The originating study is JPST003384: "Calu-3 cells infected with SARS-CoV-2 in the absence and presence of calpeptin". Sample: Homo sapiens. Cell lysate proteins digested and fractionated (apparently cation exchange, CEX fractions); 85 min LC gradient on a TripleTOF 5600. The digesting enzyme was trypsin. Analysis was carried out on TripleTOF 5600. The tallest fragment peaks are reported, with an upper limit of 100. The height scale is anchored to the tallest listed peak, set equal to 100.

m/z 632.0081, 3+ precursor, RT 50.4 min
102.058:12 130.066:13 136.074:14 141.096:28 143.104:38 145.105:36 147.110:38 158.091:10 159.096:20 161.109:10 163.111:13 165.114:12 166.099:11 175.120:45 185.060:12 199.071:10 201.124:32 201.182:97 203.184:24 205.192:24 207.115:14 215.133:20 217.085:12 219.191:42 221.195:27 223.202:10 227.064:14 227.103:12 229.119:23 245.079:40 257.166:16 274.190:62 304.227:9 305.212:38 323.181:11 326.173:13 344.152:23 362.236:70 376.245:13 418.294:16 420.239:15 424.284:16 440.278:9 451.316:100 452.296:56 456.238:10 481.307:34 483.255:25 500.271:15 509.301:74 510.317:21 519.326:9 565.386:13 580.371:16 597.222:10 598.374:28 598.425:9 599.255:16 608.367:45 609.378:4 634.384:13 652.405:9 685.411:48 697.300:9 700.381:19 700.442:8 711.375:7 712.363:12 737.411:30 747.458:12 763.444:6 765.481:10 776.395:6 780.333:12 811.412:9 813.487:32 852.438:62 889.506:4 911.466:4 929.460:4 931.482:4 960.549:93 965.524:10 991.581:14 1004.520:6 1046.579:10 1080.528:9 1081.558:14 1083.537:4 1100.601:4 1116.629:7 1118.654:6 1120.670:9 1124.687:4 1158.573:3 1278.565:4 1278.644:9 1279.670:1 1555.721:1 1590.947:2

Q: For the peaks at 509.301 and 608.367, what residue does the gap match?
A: The gap comes to 99.066. The residue that fits is valine (V), residue mass 99.068.

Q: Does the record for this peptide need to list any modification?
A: Yes. Modification entry: an iTRAQ 8-plex tag on the N-terminus and an iTRAQ 8-plex tag on K11.

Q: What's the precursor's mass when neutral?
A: Neutral mass: 1893.002 Da; formula: (m/z − 1.00728) × 3.

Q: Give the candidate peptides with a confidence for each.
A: [iTRAQ8plex]-GFVEDLDESFK[iTRAQ8plex] (prob. 99%)

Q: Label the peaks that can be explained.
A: 305.212 -> cleaved tag, 362.236 -> b1, 451.316 -> y1, 456.238 -> y5-18^2, 481.307 -> a2, 509.301 -> b2, 580.371 -> a3, 608.367 -> b3, 685.411 -> y3, 737.411 -> b4, 852.438 -> b5, 911.466 -> y5-18, 965.524 -> b6

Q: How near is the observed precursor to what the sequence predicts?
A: Theory gives m/z 632.0066; the error is then +2.3 ppm.